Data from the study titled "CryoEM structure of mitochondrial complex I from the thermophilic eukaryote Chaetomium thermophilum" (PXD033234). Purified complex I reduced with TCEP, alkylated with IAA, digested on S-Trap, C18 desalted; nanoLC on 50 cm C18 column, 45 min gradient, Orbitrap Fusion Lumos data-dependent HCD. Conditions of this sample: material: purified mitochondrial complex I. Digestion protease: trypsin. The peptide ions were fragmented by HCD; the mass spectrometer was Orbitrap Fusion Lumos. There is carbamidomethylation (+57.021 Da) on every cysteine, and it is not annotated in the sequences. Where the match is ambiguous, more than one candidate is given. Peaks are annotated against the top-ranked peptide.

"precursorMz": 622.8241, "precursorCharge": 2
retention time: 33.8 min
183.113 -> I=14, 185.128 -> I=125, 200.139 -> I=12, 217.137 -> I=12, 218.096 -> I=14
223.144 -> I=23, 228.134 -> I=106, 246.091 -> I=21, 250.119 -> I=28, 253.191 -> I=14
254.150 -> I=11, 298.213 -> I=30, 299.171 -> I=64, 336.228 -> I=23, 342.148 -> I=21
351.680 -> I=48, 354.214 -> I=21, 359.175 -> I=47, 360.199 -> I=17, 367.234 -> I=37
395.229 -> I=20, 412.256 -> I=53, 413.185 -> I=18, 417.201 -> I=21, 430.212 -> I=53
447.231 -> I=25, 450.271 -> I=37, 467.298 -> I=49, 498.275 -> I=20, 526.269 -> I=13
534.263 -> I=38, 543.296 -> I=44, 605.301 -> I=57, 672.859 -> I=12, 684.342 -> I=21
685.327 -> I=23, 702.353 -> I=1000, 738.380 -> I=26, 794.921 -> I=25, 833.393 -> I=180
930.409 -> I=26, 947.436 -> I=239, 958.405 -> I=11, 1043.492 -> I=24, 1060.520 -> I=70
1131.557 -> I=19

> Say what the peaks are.
360.199	y4
447.231	y5 +S
534.263	y6 +S
605.301	y7 +A
702.353	y8 +P
351.680	y8 2+
833.393	y9 +M
417.201	y9 2+
947.436	y10 +N
1060.520	y11 +L
1131.557	y12 +A
185.128	b2 +LA
298.213	b3 +L
412.256	b4 +N
543.296	b5 +M
684.342	y8-H2O
685.327	y8-NH3
930.409	y10-NH3
1043.492	y11-NH3
395.229	b4-NH3
526.269	b5-NH3
200.139	int LN-CO
218.096	int NM-CO
228.134	int LN
246.091	int NM
299.171	int ALN
359.175	int LNM
430.212	int ALNM

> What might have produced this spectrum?
LALNMPASSGAGR - 99%